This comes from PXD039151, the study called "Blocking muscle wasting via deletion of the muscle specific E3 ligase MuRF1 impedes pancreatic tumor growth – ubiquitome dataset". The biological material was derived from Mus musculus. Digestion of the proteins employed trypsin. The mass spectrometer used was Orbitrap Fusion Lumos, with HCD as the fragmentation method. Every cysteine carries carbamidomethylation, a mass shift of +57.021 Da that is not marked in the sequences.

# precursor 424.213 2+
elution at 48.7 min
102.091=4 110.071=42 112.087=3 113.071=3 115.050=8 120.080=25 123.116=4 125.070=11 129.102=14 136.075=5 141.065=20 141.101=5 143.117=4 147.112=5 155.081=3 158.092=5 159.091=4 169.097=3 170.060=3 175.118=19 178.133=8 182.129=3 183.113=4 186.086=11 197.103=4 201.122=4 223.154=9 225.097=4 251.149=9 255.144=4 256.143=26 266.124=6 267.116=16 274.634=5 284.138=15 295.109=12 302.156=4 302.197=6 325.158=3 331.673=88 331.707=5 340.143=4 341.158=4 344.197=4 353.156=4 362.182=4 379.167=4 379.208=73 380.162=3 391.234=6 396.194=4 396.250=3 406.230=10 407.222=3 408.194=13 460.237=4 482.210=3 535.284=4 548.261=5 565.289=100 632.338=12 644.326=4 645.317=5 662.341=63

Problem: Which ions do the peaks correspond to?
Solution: 112.087 is immonium R-NH3, 115.050 is b2, 120.080 is immonium F, 141.101 is internal AP-CO, 158.092 is a3, 159.091 is immonium W, 169.097 is internal AP, 175.118 is y1, 186.086 is b3, 256.143 is internal PW-CO, 274.634 is y4-NH3++, 284.138 is internal PW, 331.673 is y5++, 341.158 is internal PWG, 362.182 is y3-NH3, 379.208 is y3, 548.261 is y4-NH3, 565.289 is y4, 645.317 is y5-NH3, 662.341 is y5

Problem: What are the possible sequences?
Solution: GGAPWGFR
Estimated confidence: very high, 99%

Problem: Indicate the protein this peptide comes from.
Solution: Synaptopodin-2 (Synpo2, Q91YE8), residues 13 to 20; the same sequence is also encoded elsewhere (other genes: 1).